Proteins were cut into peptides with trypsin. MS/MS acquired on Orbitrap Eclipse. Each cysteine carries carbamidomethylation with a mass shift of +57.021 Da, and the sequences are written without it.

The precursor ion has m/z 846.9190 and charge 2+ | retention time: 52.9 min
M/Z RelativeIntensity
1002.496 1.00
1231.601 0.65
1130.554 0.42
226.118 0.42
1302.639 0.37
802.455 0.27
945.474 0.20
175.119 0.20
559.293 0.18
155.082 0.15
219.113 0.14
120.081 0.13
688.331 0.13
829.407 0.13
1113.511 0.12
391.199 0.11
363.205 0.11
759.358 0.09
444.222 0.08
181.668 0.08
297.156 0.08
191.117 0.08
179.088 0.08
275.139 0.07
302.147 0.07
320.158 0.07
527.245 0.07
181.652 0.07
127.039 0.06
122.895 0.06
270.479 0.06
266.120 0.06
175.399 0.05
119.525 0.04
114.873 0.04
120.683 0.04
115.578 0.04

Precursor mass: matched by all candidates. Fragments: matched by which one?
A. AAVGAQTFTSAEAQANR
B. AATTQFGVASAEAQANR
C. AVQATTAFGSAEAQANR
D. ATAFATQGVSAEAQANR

Selected: D, ATAFATQGVSAEAQANR. Counting the matched b and y ions gives 3 for A, 3 for B, 3 for C and 9 for D.

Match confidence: 99%
Ion assignments: 175.119 y(1); 559.293 y(5); 688.331 y(6); 945.474 y(9); 1002.496 y(10); 1130.554 y(11); 1231.601 y(12); 1302.639 y(13); 391.199 b(4); 155.082 b(2)-H2O; 226.118 b(3)-H2O; 444.222 b(5)-H2O; 363.205 a(4); 191.117 int AF-CO; 219.113 int AF; 302.147 int TAF-H2O; 320.158 int TAF; 120.081 Imm-F